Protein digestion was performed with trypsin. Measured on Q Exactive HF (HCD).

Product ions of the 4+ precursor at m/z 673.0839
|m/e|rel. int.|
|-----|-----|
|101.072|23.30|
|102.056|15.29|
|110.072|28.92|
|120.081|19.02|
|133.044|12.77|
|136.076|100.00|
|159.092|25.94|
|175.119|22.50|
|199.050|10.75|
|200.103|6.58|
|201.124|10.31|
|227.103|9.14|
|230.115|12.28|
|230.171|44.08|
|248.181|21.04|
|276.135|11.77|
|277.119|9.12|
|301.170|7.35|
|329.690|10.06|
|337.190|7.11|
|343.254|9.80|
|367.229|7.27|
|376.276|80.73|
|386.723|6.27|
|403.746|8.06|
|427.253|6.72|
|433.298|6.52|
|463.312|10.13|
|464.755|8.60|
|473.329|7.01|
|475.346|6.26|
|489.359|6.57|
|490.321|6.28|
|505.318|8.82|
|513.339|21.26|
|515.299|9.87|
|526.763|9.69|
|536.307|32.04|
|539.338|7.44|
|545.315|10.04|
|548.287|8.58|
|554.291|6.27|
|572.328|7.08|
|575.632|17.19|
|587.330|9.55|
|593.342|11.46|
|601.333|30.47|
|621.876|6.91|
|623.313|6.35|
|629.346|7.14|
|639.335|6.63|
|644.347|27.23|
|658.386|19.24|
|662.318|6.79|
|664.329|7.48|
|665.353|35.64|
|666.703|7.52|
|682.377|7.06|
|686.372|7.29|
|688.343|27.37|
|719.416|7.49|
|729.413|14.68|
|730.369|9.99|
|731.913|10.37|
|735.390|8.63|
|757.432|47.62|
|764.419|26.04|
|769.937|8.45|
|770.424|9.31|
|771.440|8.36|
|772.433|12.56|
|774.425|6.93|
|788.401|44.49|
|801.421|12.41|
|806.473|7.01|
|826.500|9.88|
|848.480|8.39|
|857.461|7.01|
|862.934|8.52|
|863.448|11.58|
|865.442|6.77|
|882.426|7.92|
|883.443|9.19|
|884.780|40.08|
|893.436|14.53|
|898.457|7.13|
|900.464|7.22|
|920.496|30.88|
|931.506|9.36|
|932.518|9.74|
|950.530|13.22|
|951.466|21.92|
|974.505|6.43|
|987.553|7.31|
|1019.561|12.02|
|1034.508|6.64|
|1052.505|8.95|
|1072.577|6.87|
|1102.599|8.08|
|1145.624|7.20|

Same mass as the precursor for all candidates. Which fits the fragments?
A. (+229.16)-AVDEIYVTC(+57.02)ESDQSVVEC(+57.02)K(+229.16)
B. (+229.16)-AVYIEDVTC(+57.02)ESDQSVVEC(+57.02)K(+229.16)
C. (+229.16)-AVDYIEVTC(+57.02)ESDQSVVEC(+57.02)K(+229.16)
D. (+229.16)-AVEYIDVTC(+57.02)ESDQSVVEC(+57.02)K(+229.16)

Candidate A, (+229.16)-AVDEIYVTC(+57.02)ESDQSVVEC(+57.02)K(+229.16). Totals of matched b and y ions: 10 for A, 7 for B, 8 for C and 7 for D.

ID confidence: almost certain
Ion assignments: y1 at 376.28, y2 at 536.31, y3 at 665.35, y4 at 764.42, y6 at 950.53, b3 at 515.30, b4 at 644.35, b5 at 757.43, b6 at 920.50, b7 at 1019.56, y6-H2O at 932.52, b8-H2O at 1102.60, immonium Q at 101.07, immonium E at 102.06, immonium C(cam) at 133.04, immonium Y at 136.08, intact tag at 230.17